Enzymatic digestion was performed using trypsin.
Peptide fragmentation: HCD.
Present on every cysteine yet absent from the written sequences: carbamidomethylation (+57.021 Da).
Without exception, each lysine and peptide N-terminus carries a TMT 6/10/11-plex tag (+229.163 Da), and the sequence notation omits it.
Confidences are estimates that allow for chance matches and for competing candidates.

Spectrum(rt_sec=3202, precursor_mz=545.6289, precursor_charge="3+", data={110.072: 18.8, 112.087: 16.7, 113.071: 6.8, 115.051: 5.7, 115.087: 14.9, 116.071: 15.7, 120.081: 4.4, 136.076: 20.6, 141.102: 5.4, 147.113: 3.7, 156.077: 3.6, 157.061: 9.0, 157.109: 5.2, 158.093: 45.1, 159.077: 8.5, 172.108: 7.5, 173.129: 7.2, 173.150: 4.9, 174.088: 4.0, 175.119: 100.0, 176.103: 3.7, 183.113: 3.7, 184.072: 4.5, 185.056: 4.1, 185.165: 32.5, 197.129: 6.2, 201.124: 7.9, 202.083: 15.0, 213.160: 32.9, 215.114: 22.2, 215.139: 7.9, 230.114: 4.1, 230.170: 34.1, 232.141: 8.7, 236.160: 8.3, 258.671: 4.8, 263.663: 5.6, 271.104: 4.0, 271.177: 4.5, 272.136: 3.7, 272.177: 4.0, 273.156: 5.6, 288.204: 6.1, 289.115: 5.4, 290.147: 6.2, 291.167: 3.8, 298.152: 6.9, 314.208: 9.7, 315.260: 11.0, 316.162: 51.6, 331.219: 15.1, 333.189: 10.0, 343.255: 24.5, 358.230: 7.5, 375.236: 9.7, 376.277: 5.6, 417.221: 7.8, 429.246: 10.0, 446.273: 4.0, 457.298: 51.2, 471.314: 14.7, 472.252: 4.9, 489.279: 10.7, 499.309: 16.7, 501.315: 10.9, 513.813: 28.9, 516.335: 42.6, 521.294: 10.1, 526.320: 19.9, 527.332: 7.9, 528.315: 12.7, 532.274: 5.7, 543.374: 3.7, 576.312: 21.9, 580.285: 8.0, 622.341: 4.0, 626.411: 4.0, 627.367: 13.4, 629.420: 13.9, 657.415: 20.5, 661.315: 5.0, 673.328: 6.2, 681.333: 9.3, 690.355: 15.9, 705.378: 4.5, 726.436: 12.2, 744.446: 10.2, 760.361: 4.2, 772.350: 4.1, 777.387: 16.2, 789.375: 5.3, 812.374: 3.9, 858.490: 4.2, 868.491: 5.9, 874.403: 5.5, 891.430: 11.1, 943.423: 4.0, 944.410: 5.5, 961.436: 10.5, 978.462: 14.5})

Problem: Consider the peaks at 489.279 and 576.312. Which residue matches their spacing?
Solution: With a residue mass of 87.032, serine (S) matches the gap of 87.033.

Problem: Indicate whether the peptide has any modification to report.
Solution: Nope.

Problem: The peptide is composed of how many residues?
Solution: It contains 13 residues.

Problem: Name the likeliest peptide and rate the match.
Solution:
1. INSLSNSNSNSIR | near certain, 99%

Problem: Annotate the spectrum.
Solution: 112.087 = R-NH3 immonium | 157.109 = y1-H2O+ | 158.093 = y1-NH3+ | 175.119 = y1+ | 230.170 = whole tag | 271.104 = SNS-H2O internal | 271.177 = y2-NH3+ | 288.204 = y2+ | 289.115 = SNS internal | 315.260 = a1+ | 343.255 = b1+ | 375.236 = y3+ | 457.298 = b2+ | 472.252 = y4-NH3+ | 489.279 = y4+ | 516.335 = a3+ | 526.320 = b3-H2O+ | 576.312 = y5+ | 629.420 = a4+ | 657.415 = b4+ | 673.328 = y6-NH3+ | 690.355 = y6+ | 726.436 = b5-H2O+ | 744.446 = b5+ | 760.361 = y7-NH3+ | 777.387 = y7+ | 858.490 = b6+ | 874.403 = y8-NH3+ | 891.430 = y8+ | 961.436 = y9-NH3+ | 978.462 = y9+

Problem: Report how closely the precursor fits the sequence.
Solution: Calculated m/z 545.6268 implies an error of +3.8 ppm.